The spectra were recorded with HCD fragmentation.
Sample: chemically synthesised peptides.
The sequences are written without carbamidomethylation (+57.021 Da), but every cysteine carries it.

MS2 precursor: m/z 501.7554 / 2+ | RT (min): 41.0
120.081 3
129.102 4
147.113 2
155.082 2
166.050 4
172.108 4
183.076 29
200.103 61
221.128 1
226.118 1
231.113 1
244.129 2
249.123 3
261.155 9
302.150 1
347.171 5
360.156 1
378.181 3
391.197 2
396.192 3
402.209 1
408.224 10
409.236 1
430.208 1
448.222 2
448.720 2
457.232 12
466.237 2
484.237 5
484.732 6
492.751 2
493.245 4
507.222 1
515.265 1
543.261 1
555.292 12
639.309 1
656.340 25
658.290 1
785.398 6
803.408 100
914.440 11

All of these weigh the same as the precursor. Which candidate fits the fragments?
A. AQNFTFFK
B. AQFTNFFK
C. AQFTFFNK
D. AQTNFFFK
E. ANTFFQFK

The answer is AQFTFFNK, option C.

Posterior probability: 0.99
Peak assignments:
imm F	120.08
y1-H2O+	129.10
y1+	147.11
a2+	172.11
b2-NH3+	183.08
b2+	200.10
int(FT-CO)	221.13
int(FT-H2O)	231.11
y2-NH3+	244.13
int(FT)	249.12
y2+	261.16
b3+	347.17
int(FTF-H2O)	378.18
y3-NH3+	391.20
int(FTF)	396.19
y6++	402.21
y3+	408.22
b4-H2O+	430.21
b4+	448.22
y7-H2O++	457.23
y7++	466.24
precursor-H2O++	492.75
precursor-NH3++	493.25
int(FTFF)	543.26
y4+	555.29
y5-NH3+	639.31
y5+	656.34
y6-H2O+	785.40
y6+	803.41
y7-NH3+	914.44